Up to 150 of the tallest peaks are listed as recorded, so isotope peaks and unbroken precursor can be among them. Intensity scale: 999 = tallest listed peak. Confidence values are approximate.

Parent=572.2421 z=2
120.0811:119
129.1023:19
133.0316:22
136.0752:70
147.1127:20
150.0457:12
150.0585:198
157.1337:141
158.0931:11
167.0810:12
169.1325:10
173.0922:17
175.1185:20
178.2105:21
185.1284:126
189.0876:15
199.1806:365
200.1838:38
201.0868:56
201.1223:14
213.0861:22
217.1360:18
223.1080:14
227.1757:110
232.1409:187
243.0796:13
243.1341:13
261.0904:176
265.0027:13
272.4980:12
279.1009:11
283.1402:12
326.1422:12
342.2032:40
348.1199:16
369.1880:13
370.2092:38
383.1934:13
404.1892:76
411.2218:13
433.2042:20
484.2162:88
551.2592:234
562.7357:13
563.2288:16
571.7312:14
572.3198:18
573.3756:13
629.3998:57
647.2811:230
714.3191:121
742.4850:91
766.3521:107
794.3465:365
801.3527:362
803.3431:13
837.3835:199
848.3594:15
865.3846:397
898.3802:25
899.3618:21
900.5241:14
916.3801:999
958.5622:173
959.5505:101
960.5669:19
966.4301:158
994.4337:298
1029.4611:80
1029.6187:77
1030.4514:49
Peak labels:
m/z 150.0585: y1
m/z 279.1009: y2
m/z 369.1880: b3
m/z 484.2162: b4
m/z 647.2811: b5
m/z 794.3465: b6
m/z 865.3846: b7
m/z 994.4337: b8
m/z 261.0904: y2-H2O
m/z 848.3594: b7-NH3
m/z 766.3521: a6
m/z 966.4301: a8
m/z 120.0811: imm F
m/z 136.0752: imm Y
Peptide call: RPDDYFAEM
Estimated confidence: 99%
Calculated monoisotopic mass: 1142.4703 Da
Backbone bonds with an ion: 6 of 8
Precursor neutral mass: 1142.470 Da
Cleavage: one end was not made by the enzyme

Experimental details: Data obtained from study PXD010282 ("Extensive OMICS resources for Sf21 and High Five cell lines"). The study covers Spodoptera frugiperda and Trichoplusia ni. Proteolytic enzyme: trypsin. Processing: isotope clusters collapsed and converted to charge 1; other peaks left as measured.